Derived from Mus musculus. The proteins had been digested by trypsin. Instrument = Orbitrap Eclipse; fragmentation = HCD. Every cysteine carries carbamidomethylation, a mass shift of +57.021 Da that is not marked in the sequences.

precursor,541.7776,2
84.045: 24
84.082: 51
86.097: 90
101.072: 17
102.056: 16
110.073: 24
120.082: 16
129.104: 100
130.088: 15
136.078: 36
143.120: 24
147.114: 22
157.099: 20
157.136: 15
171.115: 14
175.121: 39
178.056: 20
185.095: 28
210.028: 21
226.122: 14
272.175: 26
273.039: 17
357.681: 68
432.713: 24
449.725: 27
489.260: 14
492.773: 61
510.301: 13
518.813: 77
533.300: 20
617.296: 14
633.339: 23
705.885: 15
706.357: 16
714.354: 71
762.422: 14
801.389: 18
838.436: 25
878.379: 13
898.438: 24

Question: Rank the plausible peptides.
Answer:
1. LAPSPSEEPR	high

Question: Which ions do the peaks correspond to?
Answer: {"imm(E-H2O)": 84.045, "imm(L/I)": 86.097, "imm(E)": 102.056, "a2": 157.136, "y1": 175.121, "y2": 272.175, "y6++": 357.681, "y8++": 449.725, "y5": 617.296, "y6": 714.354, "y7": 801.389, "y8": 898.438}